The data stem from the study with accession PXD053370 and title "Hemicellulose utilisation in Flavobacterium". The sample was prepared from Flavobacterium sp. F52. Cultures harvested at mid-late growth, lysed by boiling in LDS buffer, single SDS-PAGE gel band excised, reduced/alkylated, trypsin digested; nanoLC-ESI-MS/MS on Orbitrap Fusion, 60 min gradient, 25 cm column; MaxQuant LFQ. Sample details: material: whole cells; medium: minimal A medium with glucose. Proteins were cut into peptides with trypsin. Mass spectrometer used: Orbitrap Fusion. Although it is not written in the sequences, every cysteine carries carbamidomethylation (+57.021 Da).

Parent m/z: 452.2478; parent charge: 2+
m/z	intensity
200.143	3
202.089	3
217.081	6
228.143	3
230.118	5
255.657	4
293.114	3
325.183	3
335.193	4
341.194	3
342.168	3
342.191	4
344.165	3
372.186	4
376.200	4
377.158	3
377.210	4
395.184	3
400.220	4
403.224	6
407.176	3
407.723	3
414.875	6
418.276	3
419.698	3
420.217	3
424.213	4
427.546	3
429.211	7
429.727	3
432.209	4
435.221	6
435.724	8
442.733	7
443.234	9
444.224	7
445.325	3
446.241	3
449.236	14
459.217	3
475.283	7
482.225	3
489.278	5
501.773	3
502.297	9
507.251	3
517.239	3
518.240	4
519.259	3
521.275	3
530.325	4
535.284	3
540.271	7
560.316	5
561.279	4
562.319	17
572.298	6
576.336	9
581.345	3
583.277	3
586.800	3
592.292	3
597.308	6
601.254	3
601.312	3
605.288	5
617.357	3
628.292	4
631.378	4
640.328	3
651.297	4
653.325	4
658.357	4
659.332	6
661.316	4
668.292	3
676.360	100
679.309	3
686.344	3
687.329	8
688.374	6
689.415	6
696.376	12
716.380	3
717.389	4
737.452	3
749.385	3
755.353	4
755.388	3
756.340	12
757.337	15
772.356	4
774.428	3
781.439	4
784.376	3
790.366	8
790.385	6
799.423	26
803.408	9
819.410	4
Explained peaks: y6 = 676.360, y5 = 562.319, y4 = 449.236, int. NINS = 429.211, y6-NH3 = 659.332, y4-NH3 = 432.209, y6-H2O = 658.357, y3 = 335.193
Proposed peptides:
#1 NININSTK, 95%
PTMs: none
Chemical formula: C37H66N12O14
Precursor mass error: -1.2 ppm
Matched intensity: 26%